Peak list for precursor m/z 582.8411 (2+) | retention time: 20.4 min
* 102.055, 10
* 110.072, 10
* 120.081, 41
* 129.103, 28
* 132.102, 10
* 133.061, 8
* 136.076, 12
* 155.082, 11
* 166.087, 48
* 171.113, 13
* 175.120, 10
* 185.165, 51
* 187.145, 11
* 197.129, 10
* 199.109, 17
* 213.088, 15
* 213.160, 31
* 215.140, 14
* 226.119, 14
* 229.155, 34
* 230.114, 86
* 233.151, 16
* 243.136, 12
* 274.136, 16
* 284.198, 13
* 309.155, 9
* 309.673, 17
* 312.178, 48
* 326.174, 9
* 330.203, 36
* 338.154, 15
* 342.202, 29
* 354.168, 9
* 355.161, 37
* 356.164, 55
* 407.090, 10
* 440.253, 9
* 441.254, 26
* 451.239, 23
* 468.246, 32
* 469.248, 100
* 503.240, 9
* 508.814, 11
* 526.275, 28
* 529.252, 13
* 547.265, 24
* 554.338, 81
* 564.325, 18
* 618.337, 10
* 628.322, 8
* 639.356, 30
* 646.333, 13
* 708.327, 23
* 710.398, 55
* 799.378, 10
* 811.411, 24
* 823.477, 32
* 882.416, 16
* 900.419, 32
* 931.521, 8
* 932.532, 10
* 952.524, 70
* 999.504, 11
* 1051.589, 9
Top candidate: IVELALVDHR
Confidence: almost certain
Modifications: none
Monoisotopic mass: 1163.6663 Da
Precursor error: +1.2 ppm
Explained intensity: 30%
Backbone bonds with an ion: 8 of 9
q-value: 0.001
Precursor neutral mass: 1163.668 Da
Order not fixed by the main ion series: V7-D8
Peak labels: immonium E at 102.055, immonium H at 110.072, y1 at 175.120, a2 at 185.165, b2 at 213.160, ALV internal at 284.198, y2 at 312.178, b3 at 342.202, y8-NH3++ at 468.246, y4 at 526.275, y5 at 639.356, y6 at 710.398, y7 at 823.477, y8 at 952.524, y9 at 1051.589

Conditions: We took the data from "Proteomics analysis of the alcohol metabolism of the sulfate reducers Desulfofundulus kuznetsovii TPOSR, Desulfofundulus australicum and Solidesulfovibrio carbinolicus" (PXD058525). Sample details: organism: Desulfofundulus kuznetsovii; strain: TPOSR; material: cells; genotype: wild type; treatment: electron donor: butanol; dose: 5 mM; medium: sulfate basal medium with cobalt and vitamin B12; time: mid-exponential phase; setting: 55 °C. Proteins were proteolysed with trypsin. Instrument: Orbitrap Exploris 480, HCD.